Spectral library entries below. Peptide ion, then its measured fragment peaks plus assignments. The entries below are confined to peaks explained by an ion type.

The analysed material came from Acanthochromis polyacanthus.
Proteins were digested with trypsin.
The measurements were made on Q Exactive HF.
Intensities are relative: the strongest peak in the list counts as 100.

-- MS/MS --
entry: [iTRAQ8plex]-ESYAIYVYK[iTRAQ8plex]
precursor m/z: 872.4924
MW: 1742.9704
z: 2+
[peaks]
- 136.076,50 <immonium Y>
- 235.145,6 <int YV-CO>
- 263.140,4 <int YV>
- 305.210,29 <intact tag>
- 322.141,5 <int SYA>
- 348.193,6 <int YAI>
- 406.255,8 <a1>
- 434.253,100 <b1>
- 451.316,74 <y1>
- 493.291,8 <a2>
- 503.275,12 <b2-H2O>
- 521.286,32 <b2>
- 614.379,54 <y2>
- 656.355,18 <a3>
- 666.338,15 <b3-H2O>
- 684.349,41 <b3>
- 713.447,25 <y3>
- 727.392,12 <a4>
- 737.383,5 <b4-H2O>
- 755.386,96 <b4>
- 840.474,13 <a5>
- 868.470,83 <b5>
- 876.511,34 <y4>
- 989.597,12 <y5>
- 1031.534,57 <b6>
- 1060.636,13 <y6>
- 1130.602,36 <b7>
- 1223.700,6 <y7>
- 1293.662,11 <b8>
- 1310.730,14 <y8>
Confidence: firm, 99%

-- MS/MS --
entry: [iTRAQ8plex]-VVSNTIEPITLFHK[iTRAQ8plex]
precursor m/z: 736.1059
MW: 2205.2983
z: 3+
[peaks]
- 102.055,19 <immonium E>
- 110.072,81 <immonium H>
- 183.149,38 <int PI-CO>
- 187.143,15 <int TI-CO>
- 197.128,11 <int TI-H2O>
- 211.143,24 <int PI>
- 215.139,14 <int TI>
- 216.098,4 <int NT>
- 227.103,3 <int EP>
- 243.132,5 <int IE>
- 294.181,42 <int PIT-H2O>
- 294.691,9 <y2²⁺>
- 303.129,9 <int SNT>
- 305.210,41 <intact tag>
- 312.191,30 <int PIT>
- 376.285,5 <a1>
- 404.278,100 <b1>
- 451.316,100 <y1>
- 503.346,46 <b2>
- 570.362,3 <y2-H2O>
- 572.363,5 <b3-H2O>
- 580.358,5 <y7²⁺>
- 588.374,71 <y2>
- 686.407,3 <b4-H2O>
- 704.423,26 <b4>
- 709.401,4 <int PITLFH>
- 787.458,21 <b5-H2O>
- 805.471,58 <b5>
- 848.532,19 <y4>
- 900.537,10 <b6-H2O>
- 918.561,26 <b6>
- 949.573,25 <y5>
- 1019.606,5 <a7>
- 1030.567,4 <b7-NH3>
- 1047.596,66 <b7>
- 1062.650,4 <y6>
- 1159.720,30 <y7>
- 1288.750,9 <y8>
Confidence: firm, 99%